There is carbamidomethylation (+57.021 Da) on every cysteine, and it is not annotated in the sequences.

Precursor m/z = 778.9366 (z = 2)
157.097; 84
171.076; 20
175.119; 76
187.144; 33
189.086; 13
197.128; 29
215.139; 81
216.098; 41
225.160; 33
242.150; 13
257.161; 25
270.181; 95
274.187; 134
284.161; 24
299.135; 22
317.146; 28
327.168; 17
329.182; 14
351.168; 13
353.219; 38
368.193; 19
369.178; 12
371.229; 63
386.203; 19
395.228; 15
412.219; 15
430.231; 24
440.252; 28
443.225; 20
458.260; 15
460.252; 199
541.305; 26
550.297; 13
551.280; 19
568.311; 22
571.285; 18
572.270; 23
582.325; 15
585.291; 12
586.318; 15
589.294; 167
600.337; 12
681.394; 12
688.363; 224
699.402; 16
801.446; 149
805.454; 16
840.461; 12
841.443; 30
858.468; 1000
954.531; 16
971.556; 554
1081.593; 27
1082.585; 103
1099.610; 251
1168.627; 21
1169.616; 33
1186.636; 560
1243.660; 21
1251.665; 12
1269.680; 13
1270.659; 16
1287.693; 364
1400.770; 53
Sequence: GVLTSQLGLVEGEVR
P(correct): 99%
Modified residues: none
Molecular formula: C67H117N19O23
Precursor mass error: +1.1 ppm
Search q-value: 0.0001
Residues the ladder does not order: G1-V2, G12-E13
Fragment ions: 157.097 = b(2), 171.076 = internal TS-H2O, 175.119 = y(1), 187.144 = internal LT-CO, 189.086 = internal TS, 197.128 = internal LT-H2O, 215.139 = internal LT, 216.098 = internal SQ, 242.150 = internal QL, 257.161 = y(2)-NH3, 270.181 = b(3), 274.187 = y(2), 299.135 = internal TSQ-H2O, 317.146 = internal TSQ, 329.182 = internal SQL, 353.219 = b(4)-H2O, 371.229 = b(4), 386.203 = y(3)-NH3, 430.231 = internal LTSQ, 440.252 = b(5)-H2O, 443.225 = y(4)-NH3, 458.260 = b(5), 460.252 = y(4), 541.305 = y(10)-H2O++, 568.311 = b(6)-H2O, 571.285 = y(5)-H2O, 572.270 = y(5)-NH3, 586.318 = b(6), 589.294 = y(5), 681.394 = b(7)-H2O, 688.363 = y(6), 699.402 = b(7), 801.446 = y(7), 840.461 = y(8)-H2O, 841.443 = y(8)-NH3, 858.468 = y(8), 954.531 = y(9)-NH3, 971.556 = y(9), 1081.593 = y(10)-H2O, 1082.585 = y(10)-NH3, 1099.610 = y(10), 1168.627 = y(11)-H2O, 1169.616 = y(11)-NH3, 1186.636 = y(11), 1269.680 = y(12)-H2O, 1270.659 = y(12)-NH3, 1287.693 = y(12), 1400.770 = y(13)

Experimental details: The sample: organism: Cuerna striata; material: spermatostyles (pooled from several males); extract: SDS-PAGE gel slice, in-gel tryptic digest; fraction: gel slice 3. Protein cleavage by trypsin. Measured on Orbitrap Fusion Lumos.